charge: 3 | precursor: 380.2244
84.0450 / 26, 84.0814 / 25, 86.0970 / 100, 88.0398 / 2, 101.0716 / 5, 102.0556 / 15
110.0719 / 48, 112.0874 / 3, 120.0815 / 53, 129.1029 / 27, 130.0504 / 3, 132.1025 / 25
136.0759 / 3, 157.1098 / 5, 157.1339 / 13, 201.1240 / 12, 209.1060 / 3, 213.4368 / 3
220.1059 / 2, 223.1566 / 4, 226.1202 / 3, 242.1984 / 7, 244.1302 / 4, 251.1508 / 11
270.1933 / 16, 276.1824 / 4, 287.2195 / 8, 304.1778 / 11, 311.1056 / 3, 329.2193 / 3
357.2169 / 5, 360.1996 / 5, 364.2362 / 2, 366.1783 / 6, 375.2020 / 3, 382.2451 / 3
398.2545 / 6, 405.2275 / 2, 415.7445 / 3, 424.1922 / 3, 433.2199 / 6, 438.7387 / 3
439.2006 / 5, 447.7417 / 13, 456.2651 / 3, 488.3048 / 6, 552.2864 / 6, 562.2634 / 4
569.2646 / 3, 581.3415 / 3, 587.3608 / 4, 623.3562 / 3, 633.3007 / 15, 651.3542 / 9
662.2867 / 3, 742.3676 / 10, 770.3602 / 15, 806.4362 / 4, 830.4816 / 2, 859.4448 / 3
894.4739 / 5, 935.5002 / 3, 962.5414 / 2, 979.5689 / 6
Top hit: KYM[+15.9949]LVKDIL, firm, 99%
Modified residues: oxidation on M3
Molecular formula: C53H91N11O14S
Monoisotopic mass: 1137.6468 Da
Precursor error: +4.0 ppm
Explained intensity: 35%
Bonds covered: 5 of 8
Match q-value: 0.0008
Organism: Homo sapiens
Observed mass: 1137.651 Da
Order taken from the database: K1-M3, K6-D7
Interpreted peaks:
84.0450 / 26 "n/a", 84.0814 / 25 "immonium K-NH3", 86.0970 / 100 "immonium L/I", 88.0398 / 2 "immonium D", 101.0716 / 5 "n/a", 102.0556 / 15 "n/a"
110.0719 / 48 "n/a", 112.0874 / 3 "n/a", 120.0815 / 53 "n/a", 129.1029 / 27 "n/a", 130.0504 / 3 "n/a", 132.1025 / 25 "y1"
136.0759 / 3 "immonium Y", 157.1098 / 5 "n/a", 157.1339 / 13 "n/a", 201.1240 / 12 "n/a", 209.1060 / 3 "n/a", 213.4368 / 3 "n/a"
220.1059 / 2 "b3^2", 223.1566 / 4 "n/a", 226.1202 / 3 "n/a", 242.1984 / 7 "n/a", 244.1302 / 4 "n/a", 251.1508 / 11 "n/a"
270.1933 / 16 "n/a", 276.1824 / 4 "n/a", 287.2195 / 8 "n/a", 304.1778 / 11 "n/a", 311.1056 / 3 "n/a", 329.2193 / 3 "n/a"
357.2169 / 5 "n/a", 360.1996 / 5 "n/a", 364.2362 / 2 "n/a", 366.1783 / 6 "n/a", 375.2020 / 3 "b3-CH4SO", 382.2451 / 3 "n/a"
398.2545 / 6 "n/a", 405.2275 / 2 "n/a", 415.7445 / 3 "y7-NH3^2", 424.1922 / 3 "internal YM[+15.9949]L", 433.2199 / 6 "n/a", 438.7387 / 3 "b7-H2O^2"
439.2006 / 5 "b3", 447.7417 / 13 "b7^2", 456.2651 / 3 "n/a", 488.3048 / 6 "y4", 552.2864 / 6 "b4", 562.2634 / 4 "n/a"
569.2646 / 3 "n/a", 581.3415 / 3 "n/a", 587.3608 / 4 "n/a", 623.3562 / 3 "a5", 633.3007 / 15 "n/a", 651.3542 / 9 "b5"
662.2867 / 3 "n/a", 742.3676 / 10 "n/a", 770.3602 / 15 "n/a", 806.4362 / 4 "n/a", 830.4816 / 2 "y7-NH3", 859.4448 / 3 "n/a"
894.4739 / 5 "b7", 935.5002 / 3 "n/a", 962.5414 / 2 "n/a", 979.5689 / 6 "n/a"

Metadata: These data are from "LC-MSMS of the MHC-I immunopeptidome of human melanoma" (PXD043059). organism=Homo sapiens. Conditions of this sample: extract: MHC class I immunoprecipitated peptides. Digestion protocol: none (no protease). Instrument for these spectra: orbitrap.